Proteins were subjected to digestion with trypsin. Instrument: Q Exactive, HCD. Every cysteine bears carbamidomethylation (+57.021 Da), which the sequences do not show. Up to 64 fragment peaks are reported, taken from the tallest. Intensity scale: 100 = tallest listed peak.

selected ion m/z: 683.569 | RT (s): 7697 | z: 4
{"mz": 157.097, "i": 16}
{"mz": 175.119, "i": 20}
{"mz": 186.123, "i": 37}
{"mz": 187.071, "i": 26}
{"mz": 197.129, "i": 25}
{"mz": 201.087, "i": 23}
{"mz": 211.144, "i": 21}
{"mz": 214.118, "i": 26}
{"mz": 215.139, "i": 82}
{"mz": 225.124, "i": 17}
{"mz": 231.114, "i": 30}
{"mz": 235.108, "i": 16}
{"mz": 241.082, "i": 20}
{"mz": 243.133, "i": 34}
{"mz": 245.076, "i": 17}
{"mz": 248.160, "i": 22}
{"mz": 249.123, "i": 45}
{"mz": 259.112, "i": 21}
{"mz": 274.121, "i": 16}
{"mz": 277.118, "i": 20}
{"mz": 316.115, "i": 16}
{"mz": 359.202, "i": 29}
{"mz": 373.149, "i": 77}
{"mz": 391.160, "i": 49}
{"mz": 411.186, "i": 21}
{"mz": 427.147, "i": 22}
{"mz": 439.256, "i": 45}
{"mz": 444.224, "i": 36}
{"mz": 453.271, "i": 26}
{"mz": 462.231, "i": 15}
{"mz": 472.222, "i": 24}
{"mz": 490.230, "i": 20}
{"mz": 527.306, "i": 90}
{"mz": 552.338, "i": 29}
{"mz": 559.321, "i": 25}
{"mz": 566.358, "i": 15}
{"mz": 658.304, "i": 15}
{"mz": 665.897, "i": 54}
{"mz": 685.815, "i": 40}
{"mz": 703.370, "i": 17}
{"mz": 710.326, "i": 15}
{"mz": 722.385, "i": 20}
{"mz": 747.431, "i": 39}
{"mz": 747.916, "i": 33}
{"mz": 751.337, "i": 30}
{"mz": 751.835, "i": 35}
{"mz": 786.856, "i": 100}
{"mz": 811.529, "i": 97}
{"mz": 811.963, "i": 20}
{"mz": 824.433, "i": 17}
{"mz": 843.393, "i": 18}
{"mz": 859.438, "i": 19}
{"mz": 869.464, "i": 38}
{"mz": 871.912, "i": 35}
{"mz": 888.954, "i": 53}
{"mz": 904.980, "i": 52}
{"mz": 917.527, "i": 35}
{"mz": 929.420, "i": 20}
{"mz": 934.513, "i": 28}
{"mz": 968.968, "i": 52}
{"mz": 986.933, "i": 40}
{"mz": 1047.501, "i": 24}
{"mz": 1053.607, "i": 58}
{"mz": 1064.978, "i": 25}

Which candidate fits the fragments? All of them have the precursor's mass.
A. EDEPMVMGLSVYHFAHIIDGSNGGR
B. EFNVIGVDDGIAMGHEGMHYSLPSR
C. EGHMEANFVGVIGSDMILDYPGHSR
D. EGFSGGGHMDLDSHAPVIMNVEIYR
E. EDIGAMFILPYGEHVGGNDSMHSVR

EFNVIGVDDGIAMGHEGMHYSLPSR, candidate B.

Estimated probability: 99%
Peak annotations:
786.856,y14(2+)
373.149,b3-H2O
391.160,b3
249.123,a2
986.933,y18(2+)
685.815,y12(2+)
751.835,y13(2+) M+1
871.912,y16(2+)
751.337,y13(2+)
359.202,y3
1064.978,y20(2+)
559.321,y5
472.222,b4-H2O
1047.501,y9
259.112,b2-H2O
175.119,y1
277.118,b2
929.420,y17(2+)
490.230,b4
722.385,y6
859.438,y7
843.393,y15(2+)
658.304,y18(3+)
710.326,y20(3+)